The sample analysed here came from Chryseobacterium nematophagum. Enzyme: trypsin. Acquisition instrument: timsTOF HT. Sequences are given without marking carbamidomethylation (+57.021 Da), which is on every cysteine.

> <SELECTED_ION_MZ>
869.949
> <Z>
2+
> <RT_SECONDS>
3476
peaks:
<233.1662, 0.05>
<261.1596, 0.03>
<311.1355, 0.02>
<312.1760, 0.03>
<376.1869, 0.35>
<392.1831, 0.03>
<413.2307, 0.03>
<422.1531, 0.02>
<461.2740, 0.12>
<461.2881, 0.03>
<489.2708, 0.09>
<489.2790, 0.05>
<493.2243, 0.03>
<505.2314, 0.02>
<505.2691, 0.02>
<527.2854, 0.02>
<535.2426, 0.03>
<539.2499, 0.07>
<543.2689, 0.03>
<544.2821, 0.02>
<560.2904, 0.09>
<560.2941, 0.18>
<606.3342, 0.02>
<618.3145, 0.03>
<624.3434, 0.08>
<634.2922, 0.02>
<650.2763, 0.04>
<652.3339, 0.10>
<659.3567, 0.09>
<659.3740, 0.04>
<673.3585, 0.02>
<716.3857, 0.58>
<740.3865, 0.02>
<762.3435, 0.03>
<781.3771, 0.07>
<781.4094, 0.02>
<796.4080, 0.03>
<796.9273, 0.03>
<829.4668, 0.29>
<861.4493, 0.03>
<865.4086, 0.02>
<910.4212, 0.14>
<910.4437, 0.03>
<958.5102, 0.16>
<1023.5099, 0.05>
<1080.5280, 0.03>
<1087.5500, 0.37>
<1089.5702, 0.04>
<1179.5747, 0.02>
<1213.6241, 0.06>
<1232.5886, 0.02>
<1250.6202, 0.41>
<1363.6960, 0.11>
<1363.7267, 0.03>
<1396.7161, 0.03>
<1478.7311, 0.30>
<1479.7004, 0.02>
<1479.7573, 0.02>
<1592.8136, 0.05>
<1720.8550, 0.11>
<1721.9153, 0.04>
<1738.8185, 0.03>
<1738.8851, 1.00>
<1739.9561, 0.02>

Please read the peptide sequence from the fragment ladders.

Precursor: m/z 869.949; charge: 2+; neutral mass: 1737.883 Da.

y series, C-terminal end first, starting from the mass of water plus a proton (19.018):
y2 312.1760: +293.1582 = possibly H + R (order not shown)
y3 413.2307: +101.0547 = T
y4 560.2941: +147.0634 = F
y5 659.3567: +99.0626 = V
y6 716.3857: +57.0290 = G
y7 829.4668: +113.0811 = L/I
y8 958.5102: +129.0434 = E
y9 1087.5500: +129.0398 = E
y10 1250.6202: +163.0702 = Y
y11 1363.6960: +113.0758 = L/I
y12 1478.7311: +115.0351 = D
Last y ion to MH+: 260.16 = possibly F + L/I (order not shown)

The b ions, taken from the N-terminus, build up from a proton (1.007):
b2 261.1596: +260.1523 = possibly F + L/I (order not shown)
b3 376.1869: +115.0273 = D
b4 489.2708: +113.0839 = L/I
b5 652.3339: +163.0631 = Y
b6 781.3771: +129.0432 = E
b7 910.4212: +129.0441 = E
b8 1023.5099: +113.0887 = L/I
b9 1080.5280: +57.0181 = G

Result: {260.1523}DLYEELGVFT{293.1582}, incomplete where a mass is shown. Read L as L or I.

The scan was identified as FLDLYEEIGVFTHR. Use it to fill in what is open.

260.1523: FL, 260.152 by calculation
293.1582: HR, 293.160 by calculation
Whole peptide: calculated 1737.873 Da, measured 1737.883.

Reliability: confident
Labelled peaks: a2 233.1662 | b2 261.1596 | y2 312.1760 | b3 376.1869 | internal DLY 392.1831 | y3 413.2307 | internal YEE 422.1531 | a4 461.2740 | b4 489.2708 | internal LDLY 505.2691 | internal LYEE 535.2426 | y4-NH3 543.2689 | y9++ 544.2821 | y4 560.2941 | a5 624.3434 | b5 652.3339 | y5 659.3567 | y11-H2O++ 673.3585 | y6 716.3857 | b6 781.3771 | y13++ 796.4080 | y7 829.4668 | b7 910.4212 | y8 958.5102 | b8 1023.5099 | b9 1080.5280 | y9 1087.5500 | b10 1179.5747 | y10-H2O 1232.5886 | y10 1250.6202 | y11 1363.6960 | y12 1478.7311 | prec 1738.8851